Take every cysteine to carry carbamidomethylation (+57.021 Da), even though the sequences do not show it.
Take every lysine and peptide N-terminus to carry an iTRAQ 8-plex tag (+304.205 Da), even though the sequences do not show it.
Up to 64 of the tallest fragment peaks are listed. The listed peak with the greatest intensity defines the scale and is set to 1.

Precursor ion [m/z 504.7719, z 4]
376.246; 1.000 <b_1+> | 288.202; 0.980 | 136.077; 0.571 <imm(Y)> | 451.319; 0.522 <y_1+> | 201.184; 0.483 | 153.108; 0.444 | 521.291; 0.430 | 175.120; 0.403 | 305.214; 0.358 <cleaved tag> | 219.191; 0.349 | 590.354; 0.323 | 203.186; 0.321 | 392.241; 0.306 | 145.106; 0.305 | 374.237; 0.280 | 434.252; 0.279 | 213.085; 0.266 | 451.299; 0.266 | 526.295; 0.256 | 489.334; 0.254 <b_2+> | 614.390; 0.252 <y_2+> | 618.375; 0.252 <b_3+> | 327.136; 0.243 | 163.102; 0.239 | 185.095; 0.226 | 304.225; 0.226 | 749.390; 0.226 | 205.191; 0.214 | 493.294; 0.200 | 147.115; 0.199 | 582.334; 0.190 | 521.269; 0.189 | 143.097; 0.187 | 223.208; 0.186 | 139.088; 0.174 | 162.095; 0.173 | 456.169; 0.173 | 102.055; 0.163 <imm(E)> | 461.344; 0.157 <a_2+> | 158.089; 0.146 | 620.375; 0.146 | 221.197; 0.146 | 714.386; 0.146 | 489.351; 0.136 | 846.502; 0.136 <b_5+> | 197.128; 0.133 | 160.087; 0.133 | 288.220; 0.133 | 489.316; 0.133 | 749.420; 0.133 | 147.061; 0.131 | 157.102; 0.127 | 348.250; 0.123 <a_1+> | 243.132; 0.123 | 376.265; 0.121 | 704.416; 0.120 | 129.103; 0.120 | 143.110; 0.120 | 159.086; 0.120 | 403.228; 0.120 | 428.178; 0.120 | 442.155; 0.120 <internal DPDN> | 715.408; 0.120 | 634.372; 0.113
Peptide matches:
  ALELDPDNETYK (prob. 0.99)
Molecular formula: C75[13C]14H142N20[15N]2O30; Error: -4.3 ppm; Explained intensity: 25%; Cleavages seen: 6 of 11; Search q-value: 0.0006; Species: Felis catus; Observed mass: 2015.058 Da; Order not fixed by the main ion series: L4-D5, P6-T10

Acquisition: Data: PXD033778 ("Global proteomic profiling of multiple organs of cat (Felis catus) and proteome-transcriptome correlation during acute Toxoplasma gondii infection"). The sample derives from Felis catus. Sample details: time: 7 days post-infection. Enzymatic digestion was performed using trypsin. MS used: TripleTOF 5600.